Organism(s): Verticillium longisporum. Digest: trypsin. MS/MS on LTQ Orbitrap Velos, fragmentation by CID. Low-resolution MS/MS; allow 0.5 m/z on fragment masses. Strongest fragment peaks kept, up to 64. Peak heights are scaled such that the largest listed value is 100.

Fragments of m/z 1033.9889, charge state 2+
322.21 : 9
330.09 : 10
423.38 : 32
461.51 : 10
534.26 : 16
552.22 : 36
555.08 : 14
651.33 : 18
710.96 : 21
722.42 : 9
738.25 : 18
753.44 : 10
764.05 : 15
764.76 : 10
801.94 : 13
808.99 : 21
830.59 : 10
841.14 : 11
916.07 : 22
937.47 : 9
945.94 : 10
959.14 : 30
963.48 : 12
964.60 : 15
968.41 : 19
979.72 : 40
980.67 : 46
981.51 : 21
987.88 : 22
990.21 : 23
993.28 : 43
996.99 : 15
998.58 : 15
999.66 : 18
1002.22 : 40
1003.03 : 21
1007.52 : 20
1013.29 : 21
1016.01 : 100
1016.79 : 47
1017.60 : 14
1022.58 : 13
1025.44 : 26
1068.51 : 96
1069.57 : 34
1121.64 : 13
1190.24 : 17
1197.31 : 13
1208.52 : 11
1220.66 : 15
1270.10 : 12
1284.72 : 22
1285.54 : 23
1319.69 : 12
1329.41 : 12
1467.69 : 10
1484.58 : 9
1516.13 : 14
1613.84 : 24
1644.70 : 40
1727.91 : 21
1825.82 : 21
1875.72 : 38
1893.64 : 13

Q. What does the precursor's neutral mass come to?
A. 2065.963 Da, from (m/z − 1.00728) × 2.

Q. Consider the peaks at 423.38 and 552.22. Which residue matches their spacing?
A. The separation is 128.84, consistent with glutamate (E) at residue mass 129.04.

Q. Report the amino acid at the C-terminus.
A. That is arginine (R).

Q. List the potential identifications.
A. QIVIEEASESQDWETFR, 0.99

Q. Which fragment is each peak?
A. 322.21 y2, 423.38 y3, 534.26 y4-H2O, 552.22 y4, 738.25 y5, 963.48 y7-H2O, 999.66 b9, 1068.51 y8, 1069.57 y8 M+1, 1284.72 y10, 1467.69 y12-NH3, 1484.58 y12, 1613.84 y13, 1644.70 b14, 1727.91 b15-H2O, 1825.82 y15

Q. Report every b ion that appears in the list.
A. b9 and b14.